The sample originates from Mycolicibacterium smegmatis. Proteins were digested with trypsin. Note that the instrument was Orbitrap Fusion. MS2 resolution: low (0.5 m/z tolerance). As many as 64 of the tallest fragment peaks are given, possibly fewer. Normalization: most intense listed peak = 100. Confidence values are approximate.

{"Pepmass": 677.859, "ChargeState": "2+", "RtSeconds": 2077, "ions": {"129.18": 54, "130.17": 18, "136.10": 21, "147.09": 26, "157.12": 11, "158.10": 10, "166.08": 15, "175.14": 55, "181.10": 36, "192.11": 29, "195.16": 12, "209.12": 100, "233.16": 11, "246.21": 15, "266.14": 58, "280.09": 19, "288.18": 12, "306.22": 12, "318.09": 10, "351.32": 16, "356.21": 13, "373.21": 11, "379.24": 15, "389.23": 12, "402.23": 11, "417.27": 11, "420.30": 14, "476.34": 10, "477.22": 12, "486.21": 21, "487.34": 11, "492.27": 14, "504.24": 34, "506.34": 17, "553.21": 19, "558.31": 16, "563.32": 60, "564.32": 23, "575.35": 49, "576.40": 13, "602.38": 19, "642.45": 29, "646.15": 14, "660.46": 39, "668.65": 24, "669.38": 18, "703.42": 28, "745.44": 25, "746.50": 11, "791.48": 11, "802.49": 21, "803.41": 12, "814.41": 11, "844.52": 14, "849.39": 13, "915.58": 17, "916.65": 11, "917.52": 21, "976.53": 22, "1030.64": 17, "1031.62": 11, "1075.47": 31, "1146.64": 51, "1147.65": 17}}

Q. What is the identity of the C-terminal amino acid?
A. K (lysine).

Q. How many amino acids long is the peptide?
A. Residues: 13.

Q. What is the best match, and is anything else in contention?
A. AHGINAIDGPYVK 0.99

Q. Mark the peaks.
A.
147.09: y1
246.21: y2
506.34: y4
563.32: y5
791.48: y7
976.53: y9
1146.64: y11
642.45: y12^2
209.12: b2
266.14: b3
379.24: b4
849.39: b9
129.18: y1-H2O
844.52: y8-H2O
476.34: b5-NH3
181.10: a2
351.32: a4
136.10: imm Y
1147.65: y11+i

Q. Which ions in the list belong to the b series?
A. b2, b3, b4 and b9.

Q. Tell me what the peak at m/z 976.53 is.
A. The signal at m/z 976.53 is annotated y9: the last 9 residues (NAIDGPYVK), charge 1+.

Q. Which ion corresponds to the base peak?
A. m/z 209.12 is labelled b2, which refers to the first 2 residues (AH), charge 1+.

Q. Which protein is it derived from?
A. Citrate (Pro-3S)-lyase (MSMEI_4937, I7GDG4), residues 209 to 221; it is shared, with other genes numbering 1.